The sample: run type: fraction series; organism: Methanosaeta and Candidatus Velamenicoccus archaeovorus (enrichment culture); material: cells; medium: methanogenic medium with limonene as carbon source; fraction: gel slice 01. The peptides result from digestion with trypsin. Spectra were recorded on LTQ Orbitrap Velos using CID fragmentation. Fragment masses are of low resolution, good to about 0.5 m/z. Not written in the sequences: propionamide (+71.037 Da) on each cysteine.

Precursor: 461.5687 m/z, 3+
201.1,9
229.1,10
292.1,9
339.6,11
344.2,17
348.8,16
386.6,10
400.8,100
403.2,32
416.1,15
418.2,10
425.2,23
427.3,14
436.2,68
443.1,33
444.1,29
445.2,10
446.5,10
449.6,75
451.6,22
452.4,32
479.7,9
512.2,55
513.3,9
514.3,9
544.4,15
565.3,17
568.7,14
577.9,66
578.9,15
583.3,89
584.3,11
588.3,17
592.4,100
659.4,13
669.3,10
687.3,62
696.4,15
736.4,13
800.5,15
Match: LDSSGQVIASSYR
Certainty: secure, 99%
PTMs: none; Chemical formula: C58H95N17O22; Precursor mass error: +0.4 ppm; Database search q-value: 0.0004
Fragment matches: [(425.2, "y3"), (512.2, "y4"), (583.3, "y5"), (292.1, "y5^2+"), (696.4, "y6"), (348.8, "y6^2+"), (577.9, "y11^2+"), (229.1, "b2"), (403.2, "b4"), (588.3, "b6"), (687.3, "b7"), (344.2, "b7^2+"), (800.5, "b8"), (400.8, "b8^2+"), (436.2, "b9^2+"), (479.7, "b10^2+"), (565.3, "y5-H2O"), (669.3, "b7-H2O"), (427.3, "b9-H2O^2+"), (201.1, "a2"), (513.3, "y4 M+1"), (584.3, "y5 M+1")]